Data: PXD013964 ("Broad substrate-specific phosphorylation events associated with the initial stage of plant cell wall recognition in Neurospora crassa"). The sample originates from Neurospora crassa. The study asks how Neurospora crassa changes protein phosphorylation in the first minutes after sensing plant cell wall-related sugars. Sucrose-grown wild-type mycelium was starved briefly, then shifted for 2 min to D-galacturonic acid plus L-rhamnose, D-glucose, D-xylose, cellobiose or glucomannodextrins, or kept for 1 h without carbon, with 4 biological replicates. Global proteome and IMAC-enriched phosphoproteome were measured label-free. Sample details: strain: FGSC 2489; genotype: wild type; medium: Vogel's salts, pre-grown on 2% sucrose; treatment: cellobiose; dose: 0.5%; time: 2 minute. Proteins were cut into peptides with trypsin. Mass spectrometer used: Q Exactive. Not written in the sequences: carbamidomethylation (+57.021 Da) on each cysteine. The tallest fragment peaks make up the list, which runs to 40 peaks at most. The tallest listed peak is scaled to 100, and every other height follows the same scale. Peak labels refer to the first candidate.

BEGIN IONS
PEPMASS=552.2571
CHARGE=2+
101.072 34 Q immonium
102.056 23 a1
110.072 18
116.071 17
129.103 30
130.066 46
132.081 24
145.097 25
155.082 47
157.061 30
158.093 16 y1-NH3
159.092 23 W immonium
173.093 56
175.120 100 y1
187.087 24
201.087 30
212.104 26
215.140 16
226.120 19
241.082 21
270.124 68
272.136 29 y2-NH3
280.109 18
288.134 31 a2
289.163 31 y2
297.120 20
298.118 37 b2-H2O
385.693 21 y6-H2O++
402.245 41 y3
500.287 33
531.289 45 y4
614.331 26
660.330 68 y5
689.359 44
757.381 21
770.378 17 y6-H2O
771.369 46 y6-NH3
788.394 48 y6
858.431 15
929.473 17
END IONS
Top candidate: EWQEEINR (confidence 0.99)
Modifications: none
Theoretical neutral mass: 1102.5043 Da
Mass error: -4.2 ppm
Share of listed intensity explained: 47%
Bond coverage: 6 of 7
Protein's organism: Neurospora crassa
Observed mass: 1102.500 Da
Order not shown by the fragments: E1-W2